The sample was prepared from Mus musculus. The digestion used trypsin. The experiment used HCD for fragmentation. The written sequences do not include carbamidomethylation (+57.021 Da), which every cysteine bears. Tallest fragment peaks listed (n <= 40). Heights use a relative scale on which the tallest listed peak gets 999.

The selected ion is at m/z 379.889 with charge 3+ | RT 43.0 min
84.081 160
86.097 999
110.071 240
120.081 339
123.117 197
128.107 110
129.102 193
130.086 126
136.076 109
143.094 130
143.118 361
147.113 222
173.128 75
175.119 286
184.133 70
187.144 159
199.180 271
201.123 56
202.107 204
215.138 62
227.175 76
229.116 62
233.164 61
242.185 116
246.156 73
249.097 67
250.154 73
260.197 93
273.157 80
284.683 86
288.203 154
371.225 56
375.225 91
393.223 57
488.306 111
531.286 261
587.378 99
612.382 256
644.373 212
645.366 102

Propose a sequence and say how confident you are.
{"LFQHPNILR": "high, 99%"}

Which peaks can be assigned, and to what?
175.119 is y1, 288.203 is y2, 612.382 is y5, 375.225 is y6^2, 233.164 is a2, 86.097 is imm(L/I), 110.071 is imm(H), 120.081 is imm(F)

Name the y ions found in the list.
y1, y2, y5 and y6.

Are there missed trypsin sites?
Zero.

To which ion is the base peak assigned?
You are looking at imm(L/I) at m/z 86.097, which corresponds to the immonium ion of leucine or isoleucine.